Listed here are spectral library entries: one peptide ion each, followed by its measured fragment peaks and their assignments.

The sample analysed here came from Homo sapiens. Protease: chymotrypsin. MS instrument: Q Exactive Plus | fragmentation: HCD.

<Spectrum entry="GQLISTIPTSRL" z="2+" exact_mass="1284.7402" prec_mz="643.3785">
<mz>101.071 102.055 110.071 120.081 129.065 129.102 132.102 133.043 136.076 159.092 159.112 165.055 166.053 166.086 169.060 172.071 177.102 178.053 182.081 185.092 186.087 187.071 187.107 187.144 199.180 200.139 201.123 210.025 215.138 223.107 227.175 228.133 229.094 229.154 299.171 302.134 321.130 367.234 383.155 384.264 386.202 387.224 401.164 412.254 415.215 460.251 556.306 564.311 573.334 686.419 761.410 772.400 787.453 788.468 790.374 820.924 838.479 851.442 856.482 874.497 964.473 965.482 987.583 1100.668</mz>
<intensity>53 47 52 366 59 323 45 41 84 43 59 45 56 211 159 53 61 80 77 57 949 65 110 134 117 73 176 237 43 177 45 54 50 1000 649 803 50 40 53 41 42 146 43 75 47 53 80 39 724 138 40 44 157 58 41 77 53 42 40 957 48 48 402 165</intensity>
<assignment>"Q immonium" "" "" "" "" "" "y_1" "" "" "" "" "" "" "" "b_2-NH3" "" "" "" "" "" "b_2" "" "" "internal TI-CO" "internal LI-CO" "" "internal IS" "" "internal TI" "" "internal LI" "" "" "" "b_3" "" "" "" "" "" "" "" "" "b_4" "" "" "y_5-NH3" "" "y_5" "y_6" "" "" "" "" "" "" "" "" "y_8-H2O" "y_8" "" "" "y_9" "y_10"</assignment>
</Spectrum>
Match probability: 0.99